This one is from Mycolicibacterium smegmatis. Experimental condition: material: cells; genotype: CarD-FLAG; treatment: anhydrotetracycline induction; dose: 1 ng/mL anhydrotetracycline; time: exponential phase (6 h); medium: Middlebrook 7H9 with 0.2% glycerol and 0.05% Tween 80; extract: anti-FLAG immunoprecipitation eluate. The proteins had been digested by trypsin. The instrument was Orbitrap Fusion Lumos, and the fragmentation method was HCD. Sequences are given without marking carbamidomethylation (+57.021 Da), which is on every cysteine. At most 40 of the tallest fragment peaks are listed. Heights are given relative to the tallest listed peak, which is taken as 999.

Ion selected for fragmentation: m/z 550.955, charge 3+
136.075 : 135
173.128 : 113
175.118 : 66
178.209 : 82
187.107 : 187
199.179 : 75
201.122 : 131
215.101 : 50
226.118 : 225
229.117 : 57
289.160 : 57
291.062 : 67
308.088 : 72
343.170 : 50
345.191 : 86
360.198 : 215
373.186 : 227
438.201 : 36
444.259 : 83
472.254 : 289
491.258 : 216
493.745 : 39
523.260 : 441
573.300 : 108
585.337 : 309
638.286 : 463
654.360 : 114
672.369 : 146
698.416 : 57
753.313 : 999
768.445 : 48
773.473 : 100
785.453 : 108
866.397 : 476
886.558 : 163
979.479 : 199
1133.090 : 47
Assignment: LSPGAFVLLDDYANR
Posterior probability: 0.99
Elemental formula: C75H115N19O23; Monoisotopic mass: 1649.8413 Da; Matched intensity: 78%; Bond coverage: 10 of 14; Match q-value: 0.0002; Observed mass: 1649.843 Da; Stretches of unproven order: L1-S2, P3-F6
Peak assignments:
- Y immonium, 136.075
- a2, 173.128
- y1, 175.118
- b2, 201.122
- int. PGA, 226.118
- int. LD, 229.117
- y2, 289.160
- y3-NH3, 343.170
- y3, 360.198
- int. PGAF, 373.186
- int. PGAFV, 472.254
- y4, 523.260
- b6, 573.300
- int. PGAFVL, 585.337
- y5, 638.286
- b7-H2O, 654.360
- b7, 672.369
- y6, 753.313
- b8, 785.453
- y7, 866.397
- y8, 979.479